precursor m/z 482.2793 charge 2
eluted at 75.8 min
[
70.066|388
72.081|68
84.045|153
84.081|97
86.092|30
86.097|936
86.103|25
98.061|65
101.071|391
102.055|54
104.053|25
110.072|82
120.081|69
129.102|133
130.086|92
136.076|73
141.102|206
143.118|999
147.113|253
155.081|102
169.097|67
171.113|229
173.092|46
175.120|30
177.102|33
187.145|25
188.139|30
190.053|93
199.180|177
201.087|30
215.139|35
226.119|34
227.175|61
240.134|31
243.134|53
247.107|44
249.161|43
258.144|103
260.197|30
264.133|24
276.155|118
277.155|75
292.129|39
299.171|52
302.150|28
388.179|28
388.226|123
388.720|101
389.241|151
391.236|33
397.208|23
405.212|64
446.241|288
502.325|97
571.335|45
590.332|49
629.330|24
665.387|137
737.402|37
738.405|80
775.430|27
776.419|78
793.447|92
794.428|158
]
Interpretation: GLQYLLEK [0.99]
Modifications: none; Formula: C45H74N10O13; Intensity explained: 65%; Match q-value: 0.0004; From protein: Beta-crystallin B2 (Crybb2, P62696); Residues: 161-168; Organism: Mus musculus
Interpreted peaks: 84.045 [imm(E-18)], 84.081 [imm(K-17)], 86.097 [imm(L/I)], 101.071 [imm(Q)], 102.055 [imm(E)], 129.102 [y1-18], 130.086 [y1-17], 136.076 [imm(Y)], 143.118 [a2], 147.113 [y1], 171.113 [b2], 199.180 [internal-LL-28], 215.139 [internal-LE-28], 227.175 [internal-LL], 243.134 [internal-LE], 249.161 [internal-YL-28], 258.144 [y2-18], 264.133 [internal-QY-28], 276.155 [y2], 277.155 [internal-YL], 292.129 [internal-QY], 299.171 [b3], 389.241 [y3], 405.212 [internal-LQY], 502.325 [y4], 665.387 [y5], 775.430 [y6-18], 776.419 [y6-17], 793.447 [y6]

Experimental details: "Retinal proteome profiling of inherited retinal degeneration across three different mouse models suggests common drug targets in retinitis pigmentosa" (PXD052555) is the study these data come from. This sample is of Mus musculus origin. Sample details: material: retina; genotype: wild type; health: healthy; time: postnatal day 38; setting: dark rearing to postnatal day 28, then cyclic light rearing for 9 days; sex: female. Proteins were subjected to digestion with trypsin. Instrument = Q Exactive; fragmentation = HCD.